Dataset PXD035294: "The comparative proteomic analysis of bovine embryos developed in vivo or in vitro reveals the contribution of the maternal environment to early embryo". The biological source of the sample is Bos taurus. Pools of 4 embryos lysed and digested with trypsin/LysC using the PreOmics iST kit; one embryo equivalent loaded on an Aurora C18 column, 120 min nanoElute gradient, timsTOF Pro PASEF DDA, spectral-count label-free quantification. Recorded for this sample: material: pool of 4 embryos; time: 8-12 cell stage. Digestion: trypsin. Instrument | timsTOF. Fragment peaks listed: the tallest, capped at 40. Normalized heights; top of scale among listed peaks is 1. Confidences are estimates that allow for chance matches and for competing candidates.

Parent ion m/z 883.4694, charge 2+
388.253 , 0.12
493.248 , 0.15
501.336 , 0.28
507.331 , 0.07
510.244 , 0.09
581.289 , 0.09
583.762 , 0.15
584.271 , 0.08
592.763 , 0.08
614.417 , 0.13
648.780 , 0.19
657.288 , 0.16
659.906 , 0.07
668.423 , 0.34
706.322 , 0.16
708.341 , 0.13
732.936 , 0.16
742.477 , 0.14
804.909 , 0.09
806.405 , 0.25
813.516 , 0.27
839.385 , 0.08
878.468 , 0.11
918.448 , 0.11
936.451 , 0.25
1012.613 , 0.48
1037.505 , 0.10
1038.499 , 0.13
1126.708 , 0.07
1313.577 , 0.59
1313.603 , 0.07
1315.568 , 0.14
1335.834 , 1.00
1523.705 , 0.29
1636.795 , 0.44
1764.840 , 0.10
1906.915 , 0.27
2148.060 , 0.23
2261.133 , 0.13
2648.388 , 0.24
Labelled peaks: no assignments
Proposed peptide: unknown